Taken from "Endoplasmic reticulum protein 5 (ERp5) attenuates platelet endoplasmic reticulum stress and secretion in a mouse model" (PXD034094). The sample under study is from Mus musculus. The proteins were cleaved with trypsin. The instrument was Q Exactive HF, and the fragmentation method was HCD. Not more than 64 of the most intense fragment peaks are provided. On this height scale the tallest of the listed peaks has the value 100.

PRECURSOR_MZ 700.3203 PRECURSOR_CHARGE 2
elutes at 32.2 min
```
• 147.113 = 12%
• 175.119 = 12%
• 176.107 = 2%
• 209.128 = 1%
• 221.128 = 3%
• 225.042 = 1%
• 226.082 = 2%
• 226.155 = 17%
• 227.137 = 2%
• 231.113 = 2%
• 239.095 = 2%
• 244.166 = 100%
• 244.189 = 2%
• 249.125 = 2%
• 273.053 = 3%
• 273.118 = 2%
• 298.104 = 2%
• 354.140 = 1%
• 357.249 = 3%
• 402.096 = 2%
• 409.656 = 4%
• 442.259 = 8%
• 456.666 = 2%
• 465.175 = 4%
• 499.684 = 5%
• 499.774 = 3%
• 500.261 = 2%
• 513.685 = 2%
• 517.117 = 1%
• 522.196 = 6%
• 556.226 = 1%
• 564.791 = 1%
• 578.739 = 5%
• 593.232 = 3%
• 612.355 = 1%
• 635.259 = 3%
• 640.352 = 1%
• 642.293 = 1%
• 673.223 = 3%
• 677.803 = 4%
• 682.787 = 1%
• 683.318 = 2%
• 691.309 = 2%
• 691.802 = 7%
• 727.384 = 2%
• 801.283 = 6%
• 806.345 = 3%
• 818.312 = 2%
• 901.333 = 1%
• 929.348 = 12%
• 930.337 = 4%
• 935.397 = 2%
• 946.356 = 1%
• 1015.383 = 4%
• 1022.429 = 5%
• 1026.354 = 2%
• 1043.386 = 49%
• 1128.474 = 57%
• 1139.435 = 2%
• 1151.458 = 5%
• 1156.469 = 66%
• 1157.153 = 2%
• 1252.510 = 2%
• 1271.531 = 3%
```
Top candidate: C[+39.9949]EEDRQQNIPK (confidence 0.40)
Peak annotations: 147.113 -> y1 | 244.166 -> y2 | 357.249 -> y3 | 442.259 -> y7++ | 499.774 -> y8++ | 273.053 -> b2 | 402.096 -> b3 | 673.223 -> b5 | 801.283 -> b6 | 929.348 -> b7 | 465.175 -> b7++ | 1043.386 -> b8 | 522.196 -> b8++ | 1156.469 -> b9 | 578.739 -> b9++ | 226.155 -> y2-H2O | 227.137 -> y2-NH3 | 456.666 -> b7-NH3++ | 1026.354 -> b8-NH3 | 513.685 -> b8-NH3++ | 1139.435 -> b9-NH3 | 1015.383 -> a8 | 1128.474 -> a9 | 691.309 -> parent-H2O++ | 691.802 -> parent-NH3++